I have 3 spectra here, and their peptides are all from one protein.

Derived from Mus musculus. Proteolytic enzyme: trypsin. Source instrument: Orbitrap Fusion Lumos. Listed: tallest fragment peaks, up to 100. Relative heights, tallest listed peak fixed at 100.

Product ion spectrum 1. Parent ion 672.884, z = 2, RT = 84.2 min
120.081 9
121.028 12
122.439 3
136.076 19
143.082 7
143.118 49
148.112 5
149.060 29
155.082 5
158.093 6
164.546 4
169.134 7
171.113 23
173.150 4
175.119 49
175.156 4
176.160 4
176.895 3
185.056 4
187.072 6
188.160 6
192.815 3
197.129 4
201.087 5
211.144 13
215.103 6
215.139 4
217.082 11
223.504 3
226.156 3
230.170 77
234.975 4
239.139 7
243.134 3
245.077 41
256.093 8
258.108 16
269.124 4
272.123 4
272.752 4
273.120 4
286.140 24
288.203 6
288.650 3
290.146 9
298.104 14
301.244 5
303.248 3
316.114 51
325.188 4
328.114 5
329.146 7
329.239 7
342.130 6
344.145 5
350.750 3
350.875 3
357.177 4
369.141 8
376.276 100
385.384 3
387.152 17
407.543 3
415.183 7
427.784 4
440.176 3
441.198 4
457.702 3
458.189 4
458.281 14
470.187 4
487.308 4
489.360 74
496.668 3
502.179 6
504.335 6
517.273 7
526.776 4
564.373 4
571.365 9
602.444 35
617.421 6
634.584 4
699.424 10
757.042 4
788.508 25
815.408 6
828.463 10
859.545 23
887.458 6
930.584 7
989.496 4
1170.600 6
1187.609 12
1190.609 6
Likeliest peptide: AVDEAADALLK[TMT6plex], probability 0.99
Annotated peaks:
* 143.118 = a2
* 171.113 = b2
* 230.170 = intact tag
* 258.108 = int. AAD
* 272.123 = int. EAA
* 286.140 = b3
* 298.104 = int. DEA-H2O
* 316.114 = int. DEA
* 329.146 = int. AADA
* 344.145 = int. VDE
* 376.276 = y1
* 387.152 = int. DEAA
* 415.183 = b4
* 489.360 = y2
* 602.444 = y3
* 788.508 = y5
* 859.545 = y6
* 930.584 = y7

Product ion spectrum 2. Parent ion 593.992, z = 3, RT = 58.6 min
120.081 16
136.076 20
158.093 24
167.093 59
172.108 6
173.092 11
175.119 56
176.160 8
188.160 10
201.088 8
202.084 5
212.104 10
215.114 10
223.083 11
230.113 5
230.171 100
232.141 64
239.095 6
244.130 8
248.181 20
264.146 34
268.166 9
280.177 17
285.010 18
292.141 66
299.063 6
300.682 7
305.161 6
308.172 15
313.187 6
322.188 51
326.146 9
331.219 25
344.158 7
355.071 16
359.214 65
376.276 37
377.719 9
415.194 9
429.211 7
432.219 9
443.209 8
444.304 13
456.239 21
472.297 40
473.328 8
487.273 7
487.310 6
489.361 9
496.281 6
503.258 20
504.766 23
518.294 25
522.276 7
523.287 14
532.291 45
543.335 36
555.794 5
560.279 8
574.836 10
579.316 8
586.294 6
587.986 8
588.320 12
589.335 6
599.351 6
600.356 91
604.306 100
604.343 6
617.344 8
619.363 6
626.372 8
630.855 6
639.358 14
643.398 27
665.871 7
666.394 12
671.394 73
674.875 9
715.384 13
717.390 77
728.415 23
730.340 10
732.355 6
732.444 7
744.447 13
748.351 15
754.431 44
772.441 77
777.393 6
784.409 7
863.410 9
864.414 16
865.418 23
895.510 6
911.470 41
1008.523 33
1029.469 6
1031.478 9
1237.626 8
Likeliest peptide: [TMT6plex]-EIAGATPH[Carbamidomethyl]ITAAEGR, probability 0.90
Annotated peaks:
* 158.093 = y1-NH3
* 173.092 = int. AT
* 175.119 = y1
* 201.088 = int. AE
* 212.104 = int. GAT-H2O
* 215.114 = y2-NH3
* 230.113 = int. GAT
* 230.171 = intact tag
* 232.141 = y2
* 244.130 = int. TAA
* 264.146 = int. PH[Carbamidomethyl]-CO
* 280.177 = int. H[Carbamidomethyl]I-CO
* 292.141 = int. PH[Carbamidomethyl]
* 308.172 = int. H[Carbamidomethyl]I
* 313.187 = int. IAGA
* 331.219 = a1
* 344.158 = y3-NH3
* 359.214 = b1
* 415.194 = y4-NH3
* 432.219 = y4
* 444.304 = a2
* 456.239 = y8^2+
* 472.297 = b2
* 503.258 = y5
* 504.766 = y9^2+
* 523.287 = b8-H2O^2+
* 532.291 = b8^2+
* 543.335 = b3
* 586.294 = y6-H2O
* 587.986 = precursor-H2O^3+
* 588.320 = precursor-NH3^3+
* 600.356 = b4
* 604.306 = y6
* 639.358 = b10^2+
* 643.398 = a5
* 665.871 = b11-H2O^2+
* 671.394 = b5
* 674.875 = b11^2+
* 717.390 = y7
* 744.447 = a6
* 754.431 = b6-H2O
* 772.441 = b6
* 911.470 = y8
* 1008.523 = y9
* 1237.626 = y12

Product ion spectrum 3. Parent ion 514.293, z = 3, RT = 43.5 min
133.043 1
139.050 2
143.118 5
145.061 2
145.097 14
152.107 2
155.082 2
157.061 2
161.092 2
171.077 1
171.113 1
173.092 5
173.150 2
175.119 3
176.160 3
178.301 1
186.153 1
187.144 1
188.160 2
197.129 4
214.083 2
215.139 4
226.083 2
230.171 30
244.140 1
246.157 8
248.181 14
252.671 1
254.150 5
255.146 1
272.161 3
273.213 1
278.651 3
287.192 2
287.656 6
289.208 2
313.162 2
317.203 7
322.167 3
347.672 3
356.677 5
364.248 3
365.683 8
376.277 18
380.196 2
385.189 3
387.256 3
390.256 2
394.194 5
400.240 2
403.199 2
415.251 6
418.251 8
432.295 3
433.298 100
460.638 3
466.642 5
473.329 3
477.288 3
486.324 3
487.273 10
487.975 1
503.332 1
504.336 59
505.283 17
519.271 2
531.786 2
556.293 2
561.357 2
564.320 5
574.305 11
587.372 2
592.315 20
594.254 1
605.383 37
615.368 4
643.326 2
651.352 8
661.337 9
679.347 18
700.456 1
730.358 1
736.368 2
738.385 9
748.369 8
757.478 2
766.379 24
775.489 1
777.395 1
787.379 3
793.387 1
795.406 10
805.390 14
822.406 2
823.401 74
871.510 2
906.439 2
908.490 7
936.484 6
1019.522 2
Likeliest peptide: [TMT6plex]-STSSSSGLTAGK[TMT6plex], probability 0.99
Annotated peaks:
* 143.118 = int. GL-CO
* 145.061 = int. SG
* 145.097 = int. TA-CO
* 155.082 = int. TA-H2O
* 171.113 = int. GL
* 173.092 = int. TA
* 187.144 = int. LT-CO
* 197.129 = int. LT-H2O
* 215.139 = int. LT
* 230.171 = intact tag
* 252.671 = y3^2+
* 254.150 = int. GLT-H2O
* 272.161 = int. GLT
* 289.208 = a1
* 317.203 = b1
* 376.277 = y1
* 390.256 = a2
* 400.240 = b2-H2O
* 418.251 = b2
* 433.298 = y2
* 477.288 = a3
* 486.324 = y3-H2O
* 487.273 = b3-H2O
* 504.336 = y3
* 505.283 = b3
* 564.320 = a4
* 574.305 = b4-H2O
* 587.372 = y4-H2O
* 592.315 = b4
* 605.383 = y4
* 651.352 = a5
* 661.337 = b5-H2O
* 679.347 = b5
* 700.456 = y5-H2O
* 738.385 = a6
* 748.369 = b6-H2O
* 757.478 = y6-H2O
* 766.379 = b6
* 775.489 = y6
* 795.406 = a7
* 805.390 = b7-H2O
* 823.401 = b7
* 908.490 = a8
* 936.484 = b8
* 1019.522 = b9-H2O

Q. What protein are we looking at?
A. MICOS complex subunit Mic60 (Immt, Q8CAQ8).

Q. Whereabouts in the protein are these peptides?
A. STSSSSGLTAGK (34-45), AVDEAADALLK (286-296), EIAGATPHITAAEGR (315-329).

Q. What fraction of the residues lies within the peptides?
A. Coverage = 38/757 residues = 5%.